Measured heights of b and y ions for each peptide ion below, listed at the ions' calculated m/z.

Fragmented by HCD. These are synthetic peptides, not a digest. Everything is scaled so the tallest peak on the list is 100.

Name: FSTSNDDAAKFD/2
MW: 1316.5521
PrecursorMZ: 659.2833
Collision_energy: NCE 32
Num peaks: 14
134.045 20 y1
235.108 66 b2
281.113 91 y2
409.208 100 y3
480.245 45 y4
551.282 42 y5
666.309 34 y6
781.336 40 y7
895.379 44 y8
909.358 14 b9
982.411 70 y9
1037.453 13 b10
1083.459 51 y10
1170.491 41 y11

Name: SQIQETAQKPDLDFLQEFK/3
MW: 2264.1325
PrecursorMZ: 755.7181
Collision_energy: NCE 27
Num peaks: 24
147.113 7 y1
216.098 100 b2
294.181 7 y2
329.182 18 b3
423.224 4 y3
457.241 4 b4
551.282 2 y4
586.283 4 b5
626.316 10 y10(2+)
664.366 4 y5
687.331 3 b6
690.364 15 y11(2+)
727.860 3 b13(2+)
754.393 5 y12(2+)
789.912 14 y13(2+)
811.435 7 y6
840.436 36 y14(2+)
904.957 45 y15(2+)
926.462 8 y7
968.986 61 y16(2+)
1025.528 92 y17(2+)
1154.573 5 y9
1251.626 34 y10
1379.721 5 y11

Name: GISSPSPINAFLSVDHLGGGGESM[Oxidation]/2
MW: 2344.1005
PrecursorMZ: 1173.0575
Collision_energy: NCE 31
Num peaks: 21
166.053 12 y1
171.113 46 b2
253.085 49 y2
258.145 24 b3
529.262 13 b6
610.214 44 y7
723.298 30 y8
739.398 16 b8
860.357 42 y9
908.930 24 y18(2+)
924.479 19 b10
975.384 36 y10
1000.973 44 y20(2+)
1044.489 17 y21(2+)
1074.452 28 y11
1161.484 100 y12
1274.568 44 y13
1421.637 71 y14
1492.674 26 y15
1606.717 33 y16
1816.853 27 y18